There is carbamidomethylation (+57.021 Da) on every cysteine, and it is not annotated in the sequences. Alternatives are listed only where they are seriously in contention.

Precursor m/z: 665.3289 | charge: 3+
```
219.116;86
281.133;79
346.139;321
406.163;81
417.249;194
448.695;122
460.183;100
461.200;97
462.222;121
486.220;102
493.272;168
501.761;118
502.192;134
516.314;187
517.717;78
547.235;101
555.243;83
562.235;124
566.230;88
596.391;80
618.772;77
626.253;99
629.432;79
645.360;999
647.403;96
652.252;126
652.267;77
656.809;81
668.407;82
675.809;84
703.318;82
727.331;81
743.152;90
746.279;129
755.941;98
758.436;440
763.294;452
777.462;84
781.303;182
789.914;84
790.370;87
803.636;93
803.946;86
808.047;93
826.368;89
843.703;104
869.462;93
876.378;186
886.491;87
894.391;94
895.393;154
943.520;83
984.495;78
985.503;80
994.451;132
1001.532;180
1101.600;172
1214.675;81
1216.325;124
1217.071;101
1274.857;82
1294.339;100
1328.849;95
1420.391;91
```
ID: ESFGGSSEIVDQLEVEIR (99%)
Modifications: none
Calculated mass: 1992.9640 Da
From protein: Olfactomedin-4 (OLFM4, Q6UX06)
Taxon: Homo sapiens
Observed mass: 1992.965 Da
Stretches of unproven order: E1-S7, E16-R18
Fragment matches: 417.249 -> y3, 516.314 -> y4, 645.360 -> y5, 758.436 -> y6, 886.491 -> y7, 1001.532 -> y8, 652.252 -> b7, 781.303 -> b8, 894.391 -> b9, 869.462 -> y7-NH3, 984.495 -> y8-NH3, 346.139 -> b3-H2O, 460.183 -> b5-H2O, 763.294 -> b8-H2O, 876.378 -> b9-H2O, 486.220 -> int(DQLE), 985.503 -> y8-NH3 iso1

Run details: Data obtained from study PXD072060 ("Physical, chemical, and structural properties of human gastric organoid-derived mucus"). Species listed for the study: Homo sapiens and Sus scrofa domesticus. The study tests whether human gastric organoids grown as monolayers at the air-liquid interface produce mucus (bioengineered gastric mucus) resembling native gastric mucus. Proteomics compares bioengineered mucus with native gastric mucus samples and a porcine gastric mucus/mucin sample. Sample conditions: material: bioengineered gastric mucus (organoid air-liquid interface monolayer); strain: gastric organoid. Proteins were proteolysed with trypsin. The instrument was Bruker Daltonics timsTOF series.